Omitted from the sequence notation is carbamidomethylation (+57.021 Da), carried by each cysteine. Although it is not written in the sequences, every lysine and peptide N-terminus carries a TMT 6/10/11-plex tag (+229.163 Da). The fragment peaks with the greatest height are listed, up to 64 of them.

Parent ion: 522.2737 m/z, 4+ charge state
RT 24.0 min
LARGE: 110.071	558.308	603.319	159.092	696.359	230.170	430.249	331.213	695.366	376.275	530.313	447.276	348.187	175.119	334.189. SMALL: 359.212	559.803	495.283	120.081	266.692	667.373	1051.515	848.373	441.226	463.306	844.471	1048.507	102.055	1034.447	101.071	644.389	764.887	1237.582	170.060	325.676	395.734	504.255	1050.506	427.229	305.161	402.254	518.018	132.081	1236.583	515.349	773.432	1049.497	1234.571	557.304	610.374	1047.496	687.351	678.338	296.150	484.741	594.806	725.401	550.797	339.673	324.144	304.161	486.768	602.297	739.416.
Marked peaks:
y1 +K 376.275
y2^2+ +R 266.692
y3^2+ +E 331.213
y4^2+ +E 395.734
y6^2+ +QA 495.283
y7^2+ +E 559.803
y8^2+ +S 603.319
y9^2+ +W 696.359
y10^2+ +H 764.887
b1 +E 359.212
b2 +A 430.249
b3 +Q 558.308
b4 +H 695.366
b4^2+ 348.187
b5^2+ +W 441.226
b6^2+ +S 484.741
y2-NH3 515.349
y3-NH3 644.389
y4-NH3 773.432
y5-NH3 844.471
y6-NH3^2+ 486.768
y7-H2O^2+ 550.797
y8-NH3^2+ 594.806
y9-H2O^2+ 687.351
b4-NH3 678.338
b4-NH3^2+ 339.673
a2 402.254
a3 530.313
a4 667.373
precursor-NH3^4+ 518.018
int. HW-CO 296.150
int. HW 324.144
imm. Q 101.071
imm. E 102.055
imm. H 110.071
imm. W 159.092
tag ion 230.170
Proposed sequence: EAQHWSEQAEERK
Confidence: 99%
Alternative assignments: none in contention
Mods: only the fixed ones
Monoisotopic mass: 2085.0645 Da
Share of listed intensity explained: 82%
Bonds covered: 11 of 12
Precursor neutral mass: 2085.066 Da
Order taken from the database: Q8-A9

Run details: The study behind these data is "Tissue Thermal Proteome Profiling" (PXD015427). Sample from Rattus norvegicus. Enzymatic digestion was performed using trypsin. Instrument = Q Exactive; fragmentation = HCD.